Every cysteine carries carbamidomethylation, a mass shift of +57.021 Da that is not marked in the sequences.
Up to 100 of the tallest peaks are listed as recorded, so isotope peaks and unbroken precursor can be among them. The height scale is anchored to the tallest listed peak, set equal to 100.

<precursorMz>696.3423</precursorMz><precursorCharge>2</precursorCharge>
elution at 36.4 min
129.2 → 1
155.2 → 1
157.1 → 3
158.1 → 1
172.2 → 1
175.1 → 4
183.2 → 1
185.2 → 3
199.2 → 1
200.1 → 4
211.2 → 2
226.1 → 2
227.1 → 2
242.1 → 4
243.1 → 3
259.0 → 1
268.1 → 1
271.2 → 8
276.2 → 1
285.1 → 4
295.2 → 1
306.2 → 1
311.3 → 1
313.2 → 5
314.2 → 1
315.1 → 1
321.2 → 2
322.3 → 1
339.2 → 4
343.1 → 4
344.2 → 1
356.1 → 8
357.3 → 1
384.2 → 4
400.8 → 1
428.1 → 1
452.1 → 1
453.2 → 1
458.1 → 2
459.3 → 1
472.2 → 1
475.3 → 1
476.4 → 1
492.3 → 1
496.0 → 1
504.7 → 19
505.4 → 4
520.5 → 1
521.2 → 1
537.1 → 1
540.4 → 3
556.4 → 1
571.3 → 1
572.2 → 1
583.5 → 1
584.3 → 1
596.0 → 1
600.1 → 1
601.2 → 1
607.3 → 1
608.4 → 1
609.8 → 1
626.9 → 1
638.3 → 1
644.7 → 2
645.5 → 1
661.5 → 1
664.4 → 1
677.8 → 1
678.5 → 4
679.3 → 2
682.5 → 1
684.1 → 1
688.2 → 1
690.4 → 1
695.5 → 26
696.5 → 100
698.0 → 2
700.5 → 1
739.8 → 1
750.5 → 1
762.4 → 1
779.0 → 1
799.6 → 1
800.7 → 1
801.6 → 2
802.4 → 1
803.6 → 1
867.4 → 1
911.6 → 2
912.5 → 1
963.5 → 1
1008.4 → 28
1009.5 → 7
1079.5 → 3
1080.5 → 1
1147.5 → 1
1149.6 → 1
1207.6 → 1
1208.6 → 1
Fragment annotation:
ion	m/z
y1 +R	175.1
y2 +T	276.2
y4 +TV	476.4
y5 +M	607.3
y9	1008.4
y9++	504.7
y10 +A	1079.5
y10++	540.4
y12 +GA	1207.6
b2 +LA	185.2
b3 +G	242.1
b4 +A	313.2
b5 +A	384.2
b4-H2O	295.2
a4	285.1
y9 iso1	1009.5
y10 iso1	1080.5
y12 iso1	1208.6
ID: LAGAAPGCSMTVTR (confidence 0.99)
Chemical formula: C56H98N18O19S2 | Calculated monoisotopic mass: 1390.6697 Da | Mass error: +0.2 ppm | Explained intensity: 28% | Bonds covered: 8 of 13 | Observed mass: 1390.670 Da

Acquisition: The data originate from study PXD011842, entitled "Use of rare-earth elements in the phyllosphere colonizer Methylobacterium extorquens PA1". Sample origin: Methylorubrum extorquens PA1. The sample: strain: PA1; material: bacterial cells. The proteins were cleaved with trypsin. The instrument was Orbitrap Fusion, and the fragmentation method was HCD. MS2 resolution: low (0.5 m/z tolerance).